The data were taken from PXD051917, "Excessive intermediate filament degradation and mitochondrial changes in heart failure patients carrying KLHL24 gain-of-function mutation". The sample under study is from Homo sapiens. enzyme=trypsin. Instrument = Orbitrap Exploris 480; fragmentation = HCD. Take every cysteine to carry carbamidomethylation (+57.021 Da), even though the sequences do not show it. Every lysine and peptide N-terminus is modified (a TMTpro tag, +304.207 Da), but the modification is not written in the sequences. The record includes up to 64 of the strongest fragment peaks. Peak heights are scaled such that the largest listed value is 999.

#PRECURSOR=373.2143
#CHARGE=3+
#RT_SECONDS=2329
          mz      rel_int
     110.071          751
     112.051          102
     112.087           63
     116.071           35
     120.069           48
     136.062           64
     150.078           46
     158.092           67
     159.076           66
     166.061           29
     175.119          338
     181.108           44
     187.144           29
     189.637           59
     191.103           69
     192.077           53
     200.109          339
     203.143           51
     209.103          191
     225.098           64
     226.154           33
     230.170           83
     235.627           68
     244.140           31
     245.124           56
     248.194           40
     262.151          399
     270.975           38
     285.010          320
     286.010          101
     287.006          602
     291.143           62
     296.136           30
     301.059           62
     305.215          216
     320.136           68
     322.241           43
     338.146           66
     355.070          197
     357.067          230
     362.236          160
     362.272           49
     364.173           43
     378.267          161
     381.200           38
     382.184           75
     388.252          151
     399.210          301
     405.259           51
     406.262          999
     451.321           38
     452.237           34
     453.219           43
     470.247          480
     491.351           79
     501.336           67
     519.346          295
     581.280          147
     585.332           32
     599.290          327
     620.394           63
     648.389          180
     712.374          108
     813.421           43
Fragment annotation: 175.119 -> y1, 262.151 -> y2, 399.210 -> y3, 200.109 -> y3^2, 470.247 -> y4, 235.627 -> y4^2, 599.290 -> y5, 712.374 -> y6, 406.262 -> b1, 519.346 -> b2, 648.389 -> b3, 158.092 -> y1-NH3, 244.140 -> y2-H2O, 245.124 -> y2-NH3, 381.200 -> y3-H2O, 382.184 -> y3-NH3, 191.103 -> y3-H2O^2, 452.237 -> y4-H2O, 453.219 -> y4-NH3, 581.280 -> y5-H2O, 291.143 -> y5-H2O^2, 501.336 -> b2-H2O, 378.267 -> a1, 491.351 -> a2, 620.394 -> a3, 181.108 -> internal AH-CO, 209.103 -> internal AH, 225.098 -> internal HS, 296.136 -> internal AHS, 320.136 -> internal EAH-H2O, 338.146 -> internal EAH, 110.071 -> imm. H, 112.087 -> imm. R-NH3, 305.215 -> tag ion
Possible sequences:
* TIEAHSR - high
PTMs: only the fixed ones
Monoisotopic mass: 1116.6212 Da
Error: -0.1 ppm
Backbone bonds with an ion: 6 of 6
Protein match: Dihydropyrimidinase-related protein 2 (DPYSL2, Q16555)
Residues whose order the peaks leave open: none